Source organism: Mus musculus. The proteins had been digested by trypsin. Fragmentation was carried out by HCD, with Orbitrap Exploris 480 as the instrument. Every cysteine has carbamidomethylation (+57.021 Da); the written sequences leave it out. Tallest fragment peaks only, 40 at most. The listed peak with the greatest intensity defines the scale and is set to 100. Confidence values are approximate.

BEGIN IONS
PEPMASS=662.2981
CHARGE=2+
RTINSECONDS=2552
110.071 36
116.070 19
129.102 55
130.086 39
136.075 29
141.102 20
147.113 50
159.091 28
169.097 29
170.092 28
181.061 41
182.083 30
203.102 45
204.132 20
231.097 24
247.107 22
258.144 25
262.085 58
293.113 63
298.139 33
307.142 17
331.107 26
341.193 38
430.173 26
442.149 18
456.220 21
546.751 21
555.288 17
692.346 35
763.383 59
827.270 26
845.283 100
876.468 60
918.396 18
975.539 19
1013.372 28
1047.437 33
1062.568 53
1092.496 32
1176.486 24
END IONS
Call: TTGNHLEYTCK
How sure: 60%
Other candidates: TEWSREEEEK with an M+1 precursor - 20%
Explained peaks, assuming the first:
110.071,H immonium
129.102,y1-18
130.086,y1-17
136.075,Y immonium
147.113,y1
203.102,b2
247.107,b5-18^2+
307.142,y2
1047.437,y8-17